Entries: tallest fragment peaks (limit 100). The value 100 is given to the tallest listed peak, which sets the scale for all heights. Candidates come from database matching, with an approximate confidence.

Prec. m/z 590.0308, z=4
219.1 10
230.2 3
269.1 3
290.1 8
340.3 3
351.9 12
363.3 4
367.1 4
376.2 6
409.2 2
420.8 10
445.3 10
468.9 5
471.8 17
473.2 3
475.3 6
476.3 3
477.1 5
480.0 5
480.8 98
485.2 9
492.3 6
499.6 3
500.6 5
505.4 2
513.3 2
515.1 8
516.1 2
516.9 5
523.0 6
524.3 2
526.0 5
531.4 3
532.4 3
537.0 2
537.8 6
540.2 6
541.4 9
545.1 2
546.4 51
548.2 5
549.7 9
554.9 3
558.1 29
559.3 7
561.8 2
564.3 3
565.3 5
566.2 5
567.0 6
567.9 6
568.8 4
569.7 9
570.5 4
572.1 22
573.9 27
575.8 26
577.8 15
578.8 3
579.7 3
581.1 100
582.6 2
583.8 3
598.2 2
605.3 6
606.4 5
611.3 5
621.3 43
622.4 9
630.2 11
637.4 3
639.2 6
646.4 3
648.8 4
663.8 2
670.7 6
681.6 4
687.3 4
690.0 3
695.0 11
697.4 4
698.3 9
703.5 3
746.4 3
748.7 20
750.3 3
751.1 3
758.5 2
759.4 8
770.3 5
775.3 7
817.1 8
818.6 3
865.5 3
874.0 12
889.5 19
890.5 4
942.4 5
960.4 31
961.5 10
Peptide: [TMT6plex]-HLMNDEELEQM[Oxidation]HPWFR 85%; [TMT6plex]-HLMNDEELEQMHPW[Oxidation]FR 15%
Localization is not certain.
Mass error: +0.4 ppm
Intensity explained: 15%
Residues the ladder does not order: L2-M3, N4-D5, E9-Q10, M11-H12, P13-R16
Labelled peaks (best match):
mz,ion
573.9,y8 2+
889.5,y6
874.0,y13 2+
695.0,y10 2+
630.2,y9 2+
420.8,b5 2+ or y9 3+
445.3,y6 2+
549.7,b7 2+
485.2,b6 2+
759.4,y11 2+
605.3,y4
611.3,b3
367.1,b1
890.5,y6 isotope

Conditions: Species of origin: Saccharomyces cerevisiae. Sample conditions: run type: fraction series; method: TMT 2-plex, multinotch SPS-MS3, Orbitrap Fusion; fraction: super-fraction 2. Fragment m/z values are accurate only to about 0.5.